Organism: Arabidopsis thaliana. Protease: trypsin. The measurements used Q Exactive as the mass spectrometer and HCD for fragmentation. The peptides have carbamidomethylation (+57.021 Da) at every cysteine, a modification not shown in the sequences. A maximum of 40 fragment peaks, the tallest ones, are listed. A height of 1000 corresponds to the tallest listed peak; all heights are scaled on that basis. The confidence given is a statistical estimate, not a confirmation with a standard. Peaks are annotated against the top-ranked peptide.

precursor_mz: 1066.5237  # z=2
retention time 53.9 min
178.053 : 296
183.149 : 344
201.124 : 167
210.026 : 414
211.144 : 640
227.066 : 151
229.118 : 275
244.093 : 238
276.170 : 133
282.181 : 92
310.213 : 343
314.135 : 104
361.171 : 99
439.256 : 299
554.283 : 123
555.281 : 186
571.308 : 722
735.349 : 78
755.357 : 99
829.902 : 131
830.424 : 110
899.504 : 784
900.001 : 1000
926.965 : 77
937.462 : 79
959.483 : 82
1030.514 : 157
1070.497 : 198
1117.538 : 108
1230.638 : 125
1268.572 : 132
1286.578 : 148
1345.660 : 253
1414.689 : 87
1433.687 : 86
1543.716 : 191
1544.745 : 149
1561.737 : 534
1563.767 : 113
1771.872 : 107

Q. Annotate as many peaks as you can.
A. {"361.171": "y3+ +VEN", "571.308": "y5+ +PL", "276.170": "b2+ +FK", "959.483": "b9+", "1030.514": "b10+ +A", "1230.638": "b12+ +SL", "1345.660": "b13+ +D", "1561.737": "b15+ +SE", "829.902": "b16++ +P", "1771.872": "b17+ +L", "244.093": "y2-H2O+", "554.283": "y5-NH3+", "1414.689": "b14-H2O+", "1543.716": "b15-H2O+", "926.965": "b18-H2O++", "282.181": "int. PLA", "310.213": "int. PLV", "314.135": "int. SEP", "439.256": "int. EPLV", "555.281": "int. PLAGTD"}

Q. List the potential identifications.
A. FKPLAGTDEASLDSEPLVEN, confident, 99%

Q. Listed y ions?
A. y3 and y5.